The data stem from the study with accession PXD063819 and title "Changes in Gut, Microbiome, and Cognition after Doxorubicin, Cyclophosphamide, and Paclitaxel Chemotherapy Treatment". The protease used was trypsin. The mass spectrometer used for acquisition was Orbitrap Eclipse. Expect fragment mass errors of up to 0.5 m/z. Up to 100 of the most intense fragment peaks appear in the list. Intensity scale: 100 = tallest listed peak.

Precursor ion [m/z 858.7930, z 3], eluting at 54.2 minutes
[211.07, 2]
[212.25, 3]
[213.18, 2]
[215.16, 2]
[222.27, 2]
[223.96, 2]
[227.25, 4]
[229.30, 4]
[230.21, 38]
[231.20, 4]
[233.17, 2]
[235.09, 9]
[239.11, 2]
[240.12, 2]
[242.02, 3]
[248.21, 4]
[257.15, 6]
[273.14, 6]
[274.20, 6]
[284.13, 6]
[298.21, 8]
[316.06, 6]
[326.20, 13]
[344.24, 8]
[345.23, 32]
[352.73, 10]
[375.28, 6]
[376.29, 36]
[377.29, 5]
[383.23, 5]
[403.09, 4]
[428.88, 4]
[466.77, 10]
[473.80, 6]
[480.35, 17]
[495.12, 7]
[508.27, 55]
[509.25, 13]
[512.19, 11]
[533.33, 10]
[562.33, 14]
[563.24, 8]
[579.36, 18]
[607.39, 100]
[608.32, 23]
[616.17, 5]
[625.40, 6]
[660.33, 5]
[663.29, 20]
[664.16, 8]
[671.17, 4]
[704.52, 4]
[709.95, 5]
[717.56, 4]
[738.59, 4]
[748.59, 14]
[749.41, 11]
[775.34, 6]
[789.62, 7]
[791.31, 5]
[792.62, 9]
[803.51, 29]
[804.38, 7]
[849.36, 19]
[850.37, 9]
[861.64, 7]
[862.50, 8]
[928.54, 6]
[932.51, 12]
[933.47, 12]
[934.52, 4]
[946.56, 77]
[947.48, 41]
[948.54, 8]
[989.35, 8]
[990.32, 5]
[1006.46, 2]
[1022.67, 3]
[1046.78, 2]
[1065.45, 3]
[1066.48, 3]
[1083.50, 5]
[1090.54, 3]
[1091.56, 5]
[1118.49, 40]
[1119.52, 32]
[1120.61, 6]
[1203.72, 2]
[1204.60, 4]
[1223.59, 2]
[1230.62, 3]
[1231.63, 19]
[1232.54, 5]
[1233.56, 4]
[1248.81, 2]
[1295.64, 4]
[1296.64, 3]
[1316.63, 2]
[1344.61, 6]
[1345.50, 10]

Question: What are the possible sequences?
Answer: {"(+229.16)-DYVPVEGELLFHPGETWK(+229.16)": 0.99}

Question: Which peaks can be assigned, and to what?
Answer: 345.23 b1; 352.73 b4(2+); 376.29 y1; 377.29 y1 13C; 466.77 b6(2+); 473.80 y6(2+); 480.35 a2 or y10-H2O(3+); 508.27 b2; 509.25 b2 13C; 562.33 y2; 579.36 a3; 607.39 b3 or b9-H2O(2+); 663.29 y3 or y9-H2O(2+); 704.52 b4; 792.62 y4; 803.51 b5; 804.38 b5 13C; 849.36 y5; 850.37 y5 13C; 928.54 y6-H2O; 932.51 b6; 946.56 y6; 947.48 y6 13C; 1083.50 y7; 1118.49 b8; 1119.52 b8 13C; 1230.62 y8; 1231.63 b9; 1232.54 b9 13C

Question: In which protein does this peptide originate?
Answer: Integrin beta-4 (Itgb4, A2A863), residues 1040 to 1057.

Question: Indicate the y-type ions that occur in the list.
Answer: y1, y2, y4, y5, y6, y7 and y8.

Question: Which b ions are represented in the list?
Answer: b1, b2, b4, b5, b6, b8 and b9.